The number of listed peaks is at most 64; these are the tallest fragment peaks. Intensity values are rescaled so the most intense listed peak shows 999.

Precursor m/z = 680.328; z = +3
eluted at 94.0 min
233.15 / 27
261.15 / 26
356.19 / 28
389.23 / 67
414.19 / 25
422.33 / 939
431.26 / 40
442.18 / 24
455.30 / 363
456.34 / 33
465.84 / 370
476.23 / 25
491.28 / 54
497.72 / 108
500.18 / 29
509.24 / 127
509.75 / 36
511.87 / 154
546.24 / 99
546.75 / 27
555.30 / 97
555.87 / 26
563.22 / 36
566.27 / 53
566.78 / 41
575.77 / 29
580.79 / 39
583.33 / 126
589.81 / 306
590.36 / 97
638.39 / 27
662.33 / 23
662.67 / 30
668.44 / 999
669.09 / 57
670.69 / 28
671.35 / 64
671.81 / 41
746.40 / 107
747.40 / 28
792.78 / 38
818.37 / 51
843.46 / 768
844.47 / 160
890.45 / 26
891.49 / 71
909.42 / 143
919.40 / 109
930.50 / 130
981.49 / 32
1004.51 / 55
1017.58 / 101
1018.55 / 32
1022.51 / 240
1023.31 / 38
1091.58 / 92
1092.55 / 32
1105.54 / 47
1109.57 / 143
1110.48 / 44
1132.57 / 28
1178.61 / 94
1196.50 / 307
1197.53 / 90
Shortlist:
* IGIFTM(ox)DDISSPYQPGGPK (prob. 90%)
Theoretical neutral mass: 2037.9717 Da | Share of listed intensity explained: 69% | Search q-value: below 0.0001 | Organism: Prymnesium parvum | Precursor neutral mass: 2037.962 Da | Order not fixed by the main ion series: I1-F4, T5-D8, P15-K19
Fragment assignments: 455.30 -> y5, 583.33 -> y6, 746.40 -> y7, 843.46 -> y8, 422.33 -> y8++, 930.50 -> y9, 465.84 -> y9++, 1017.58 -> y10, 509.24 -> y10++, 431.26 -> b4, 909.42 -> b8, 1022.51 -> b9, 511.87 -> b9++, 1109.57 -> b10, 555.30 -> b10++, 1196.50 -> b11, 891.49 -> b8-H2O, 1004.51 -> b9-H2O, 1091.58 -> b10-H2O, 546.24 -> b10-H2O++, 1178.61 -> b11-H2O, 589.81 -> b11-H2O++, 638.39 -> b12-H2O++, 456.34 -> y5 13C, 747.40 -> y7 13C, 844.47 -> y8 13C, 1018.55 -> y10 13C, 1092.55 -> b10-H2O 13C, 1110.48 -> b10 13C, 1197.53 -> b11 13C

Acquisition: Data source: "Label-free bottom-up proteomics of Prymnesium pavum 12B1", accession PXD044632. The sample material stems from Prymnesium parvum. Protease used: trypsin. Fragmentation was carried out by CID, with Orbitrap Fusion as the instrument. The fragment scans are low resolution (about ±0.5 m/z).